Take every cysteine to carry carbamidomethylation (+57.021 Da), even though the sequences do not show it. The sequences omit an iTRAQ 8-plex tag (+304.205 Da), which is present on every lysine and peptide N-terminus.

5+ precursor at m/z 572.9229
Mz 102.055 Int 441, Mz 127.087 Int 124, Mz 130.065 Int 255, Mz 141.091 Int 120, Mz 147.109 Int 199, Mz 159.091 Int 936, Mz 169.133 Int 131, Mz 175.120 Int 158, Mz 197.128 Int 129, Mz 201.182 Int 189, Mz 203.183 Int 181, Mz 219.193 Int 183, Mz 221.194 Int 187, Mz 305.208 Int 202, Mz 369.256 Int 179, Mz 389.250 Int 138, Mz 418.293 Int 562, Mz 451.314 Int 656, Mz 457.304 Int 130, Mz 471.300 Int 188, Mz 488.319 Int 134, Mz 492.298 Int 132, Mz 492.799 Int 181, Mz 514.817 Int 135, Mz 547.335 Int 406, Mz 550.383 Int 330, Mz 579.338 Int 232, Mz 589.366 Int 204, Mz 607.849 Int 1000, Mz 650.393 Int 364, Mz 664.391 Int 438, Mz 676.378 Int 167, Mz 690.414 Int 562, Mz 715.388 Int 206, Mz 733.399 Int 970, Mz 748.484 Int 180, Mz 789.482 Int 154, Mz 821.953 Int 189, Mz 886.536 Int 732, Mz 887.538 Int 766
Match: KGFSEGLWEIENNPTVK
Confidence: confident
Modifications: only the fixed ones; Chemical formula: C109[13C]21H206N31[15N]3O37; Explained intensity: 41%; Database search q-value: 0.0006; Residues whose order the peaks leave open: G2-F3, W8-E9, I10-N13, P14-T15
Fragment ions:
ion	m/z
imm(E)	102.055
imm(W)	159.091
tag ion	305.208
b1++	369.256
b2-NH3++	389.250
y1	451.314
b3++	471.300
b4++	514.817
y2	550.383
b5++	579.338
b6++	607.849
b7++	664.391
y4	748.484
b9++	821.953
Looks chimeric with: LEEGPPVTTVLTR/3 at m/z 572.67, with y1 175.120, y4 488.319, b2 547.335, y5 589.366, b3 676.378, y6 690.414, b4 733.399, y7 789.482, y8 886.536

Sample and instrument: organism=Capra hircus. Conditions of this sample: strain: Anhui white goat; material: ovary; itraq mix: prepubertal and pubertal ovaries. Proteins were cut into peptides with trypsin. The measurements were made on Q Exactive HF.